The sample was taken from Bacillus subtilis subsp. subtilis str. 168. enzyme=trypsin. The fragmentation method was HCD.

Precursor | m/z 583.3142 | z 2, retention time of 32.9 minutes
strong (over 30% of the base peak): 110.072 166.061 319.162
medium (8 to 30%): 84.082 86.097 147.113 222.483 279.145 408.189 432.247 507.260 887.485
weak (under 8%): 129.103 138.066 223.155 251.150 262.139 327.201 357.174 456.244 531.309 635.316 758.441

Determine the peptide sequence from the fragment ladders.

The precursor appears at m/z 583.3142 with charge 2+; its neutral mass is 1164.614 Da.

The y ions, taken from the C-terminus, build up from water plus a proton (19.018):
y1 147.113: +128.095 = K
y2 262.139: +115.026 = D
y3 319.162: +57.023 = G
y4 432.247: +113.085 = L/I
y5 531.309: +99.062 = V
y7 758.441: +227.132 = a mass that would fit A + R, or L/I + N, or Q + V
y8 887.485: +129.044 = E
Going from the last y ion to the whole peptide (MH+): 278.14 = a gap (residues unknown)

b series (read from the N-terminus; start 1.007, a proton):
b1 166.061: +165.054 = H with the terminal +27.99
b2 279.145: +113.084 = L/I
b3 408.189: +129.044 = E
b4 507.260: +99.071 = V
b5 635.316: +128.056 = Q

The match is the peptide [Formyl]-HIEVQVIGDK. Its calculated mass is 1164.614 Da. These steps cannot tell L from I.

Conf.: 90%
Explained peaks: 84.082 -> immonium K-NH3; 86.097 -> immonium L/I; 110.072 -> immonium H; 129.103 -> y1-H2O; 138.066 -> a1; 147.113 -> y1; 166.061 -> b1; 251.150 -> a2; 262.139 -> y2; 279.145 -> b2; 319.162 -> y3; 327.201 -> VQV internal; 408.189 -> b3; 432.247 -> y4; 456.244 -> EVQV internal; 507.260 -> b4; 531.309 -> y5; 635.316 -> b5; 758.441 -> y7; 887.485 -> y8